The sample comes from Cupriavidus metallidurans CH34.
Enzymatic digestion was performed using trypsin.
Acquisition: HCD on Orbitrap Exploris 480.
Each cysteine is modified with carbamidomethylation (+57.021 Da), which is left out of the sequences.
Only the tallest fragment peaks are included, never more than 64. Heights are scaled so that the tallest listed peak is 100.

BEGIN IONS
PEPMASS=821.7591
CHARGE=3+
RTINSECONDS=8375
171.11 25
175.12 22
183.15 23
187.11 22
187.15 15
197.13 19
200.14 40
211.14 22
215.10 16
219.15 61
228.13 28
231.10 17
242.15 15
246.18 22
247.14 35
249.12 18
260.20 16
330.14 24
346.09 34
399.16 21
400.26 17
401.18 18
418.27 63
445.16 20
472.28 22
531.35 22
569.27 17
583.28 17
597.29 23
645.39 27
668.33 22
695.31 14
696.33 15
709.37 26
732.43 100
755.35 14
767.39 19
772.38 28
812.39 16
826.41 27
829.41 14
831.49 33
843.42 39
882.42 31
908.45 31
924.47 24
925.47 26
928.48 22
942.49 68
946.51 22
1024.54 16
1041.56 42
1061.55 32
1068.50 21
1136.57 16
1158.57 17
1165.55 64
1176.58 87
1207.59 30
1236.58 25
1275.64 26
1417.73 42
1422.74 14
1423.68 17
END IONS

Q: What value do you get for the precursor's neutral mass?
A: Using (m/z − 1.00728) × 3, the mass is 2462.255 Da.

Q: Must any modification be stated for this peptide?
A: Modifications to report: none.

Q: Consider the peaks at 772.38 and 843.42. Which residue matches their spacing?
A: Gap of 71.04 observed, consistent with residue mass 71.04 for alanine (A).

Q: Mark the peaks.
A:
| m/z | ion |
|---|---|
| 260.20 | y2 |
| 418.27 | y4 |
| 531.35 | y5 |
| 645.39 | y6 |
| 732.43 | y7 |
| 831.49 | y8 |
| 946.51 | y9 |
| 1061.55 | y10 |
| 1176.58 | y11 |
| 1275.64 | y12 |
| 1024.54 | y19²⁺ |
| 171.11 | b2 |
| 772.38 | b8 |
| 843.42 | b9 |
| 942.49 | b10 |
| 1041.56 | b11 |
| 400.26 | y4-H2O |
| 1158.57 | y11-H2O |
| 755.35 | b8-NH3 |
| 924.47 | b10-H2O |
| 925.47 | b10-NH3 |
| 187.11 | int VS |
| 200.14 | int LN-CO |
| 215.10 | int VD |
| 219.15 | int VF-CO |
| 228.13 | int LN |
| 247.14 | int VF |
| 346.09 | int DDD |
| 445.16 | int VDDD |

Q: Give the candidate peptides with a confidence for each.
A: IGSGTLNEAVVFVDDDVSNIGTIK (confident)
Probable co-eluting peptide: EFAAAELGLNDVAPWDVAYASEK, charge 3, m/z 822.74; its peaks: y5 597.29, y6 668.33, y8 882.42, y9 1068.50, y10 1165.55, y11 1236.58